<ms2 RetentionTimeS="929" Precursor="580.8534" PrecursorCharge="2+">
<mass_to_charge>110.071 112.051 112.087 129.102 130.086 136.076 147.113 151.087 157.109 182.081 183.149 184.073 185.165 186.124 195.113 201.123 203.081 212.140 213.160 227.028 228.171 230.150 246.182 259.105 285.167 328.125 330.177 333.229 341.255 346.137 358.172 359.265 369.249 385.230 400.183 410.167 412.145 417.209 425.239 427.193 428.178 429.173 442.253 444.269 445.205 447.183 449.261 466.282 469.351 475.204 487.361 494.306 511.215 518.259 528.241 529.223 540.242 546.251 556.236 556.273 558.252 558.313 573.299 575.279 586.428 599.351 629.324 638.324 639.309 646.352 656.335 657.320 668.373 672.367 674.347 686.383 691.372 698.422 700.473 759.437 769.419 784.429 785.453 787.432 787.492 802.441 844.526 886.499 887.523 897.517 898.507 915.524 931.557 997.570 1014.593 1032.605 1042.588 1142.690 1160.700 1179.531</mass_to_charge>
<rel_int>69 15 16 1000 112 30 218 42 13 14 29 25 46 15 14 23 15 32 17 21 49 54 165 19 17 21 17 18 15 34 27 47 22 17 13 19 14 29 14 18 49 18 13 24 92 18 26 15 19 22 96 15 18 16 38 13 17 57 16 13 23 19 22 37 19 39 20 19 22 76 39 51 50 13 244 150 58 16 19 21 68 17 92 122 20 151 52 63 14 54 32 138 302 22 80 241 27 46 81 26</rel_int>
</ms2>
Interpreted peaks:
  147.11 y1
  246.18 y2
  359.27 y3
  487.36 y4
  586.43 y5
  700.47 y6
  844.53 y8
  931.56 y9
  466.28 y9^2
  1032.61 y10
  230.15 b2
  575.28 b6
  674.35 b7
  802.44 b8
  915.52 b9
  1014.59 b10
  129.10 y1-H2O
  130.09 y1-NH3
  228.17 y2-H2O
  341.26 y3-H2O
  469.35 y4-H2O
  212.14 b2-H2O
  558.25 b6-NH3
  656.34 b7-H2O
  657.32 b7-NH3
  784.43 b8-H2O
  897.52 b9-H2O
  898.51 b9-NH3
  449.26 b9-H2O^2
  997.57 b10-NH3
  646.35 a7
  1160.70 precursor
  185.17 int. IV-CO
  213.16 int. IV
  259.11 int. GSN
  346.14 int. SGSN
  358.17 int. GSNV
Best candidate: KTSGSNVKIVK
Estimated confidence: almost certain
Mods: none | Chemical formula: C50H93N15O16 | Calculated monoisotopic mass: 1159.6925 Da | Intensity explained: 66% | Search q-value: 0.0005

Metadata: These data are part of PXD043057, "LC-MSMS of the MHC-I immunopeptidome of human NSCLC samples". Sample source (organism): Homo sapiens. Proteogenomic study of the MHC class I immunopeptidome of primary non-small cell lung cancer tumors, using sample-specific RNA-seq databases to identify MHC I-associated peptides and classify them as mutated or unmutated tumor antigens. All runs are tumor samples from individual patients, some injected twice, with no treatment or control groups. The peptides were measured without protease digestion. These spectra were measured on orbitrap.